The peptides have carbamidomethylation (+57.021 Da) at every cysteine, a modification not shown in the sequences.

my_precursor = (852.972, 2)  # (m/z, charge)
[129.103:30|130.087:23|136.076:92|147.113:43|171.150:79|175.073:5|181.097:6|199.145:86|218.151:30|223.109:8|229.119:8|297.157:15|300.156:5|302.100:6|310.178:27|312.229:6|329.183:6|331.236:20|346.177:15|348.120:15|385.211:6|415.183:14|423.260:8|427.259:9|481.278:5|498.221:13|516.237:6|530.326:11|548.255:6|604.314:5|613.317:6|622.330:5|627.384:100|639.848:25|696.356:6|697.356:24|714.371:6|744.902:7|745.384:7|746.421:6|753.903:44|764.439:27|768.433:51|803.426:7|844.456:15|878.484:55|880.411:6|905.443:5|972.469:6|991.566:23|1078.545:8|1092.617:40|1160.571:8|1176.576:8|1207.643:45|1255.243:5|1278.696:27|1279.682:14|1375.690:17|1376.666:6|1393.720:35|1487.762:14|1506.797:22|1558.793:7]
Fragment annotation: 147.113 [y1+ +K], 218.151 [y2+ +A], 331.236 [y3+ +L], 530.326 [y5+ +AQ], 627.384 [y6+ +P], 764.439 [y7+ +H], 878.484 [y8+ +N], 991.566 [y9+ +I], 1092.617 [y10+ +T], 1207.643 [y11+ +D], 604.314 [y11++], 1278.696 [y12+ +A], 639.848 [y12++], 1393.720 [y13+ +D], 697.356 [y13++], 1506.797 [y14+ +L], 753.903 [y14++], 803.426 [y15++ +V], 199.145 [b2+ +VV], 312.229 [b3+ +L], 427.259 [b4+ +D], 613.317 [b6+ +AD], 714.371 [b7+ +T], 1078.545 [b10+ +INH], 1487.762 [b14+], 1558.793 [b15+ +A], 129.103 [y1-H2O+], 130.087 [y1-NH3+], 1375.690 [y13-H2O+], 1376.666 [y13-NH3+], 744.902 [y14-H2O++], 745.384 [y14-NH3++], 696.356 [b7-H2O+], 171.150 [a2+], 844.456 [prec-NH3++], 229.119 [internal LD], 297.157 [internal PAQ], 300.156 [internal LDA], 302.100 [internal DAD], 329.183 [internal TIN], 415.183 [internal LDAD], 481.278 [internal PAQLA]
Candidate: VVLDADTINHPAQLAK
Estimated confidence: 99%
Other contenders: nothing close
Molecular formula: C75H125N21O24
Theoretical neutral mass: 1703.9206 Da
Share of listed intensity explained: 75%
From protein: Voltage-dependent L-type calcium channel subunit beta-3 (CACNB3, P54284)
Location: 267-282
Species: Homo sapiens
Neutral mass: 1703.929 Da
Order not fixed by the main ion series: A12-Q13

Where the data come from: The sample comes from Homo sapiens. Fragmentation mode: HCD.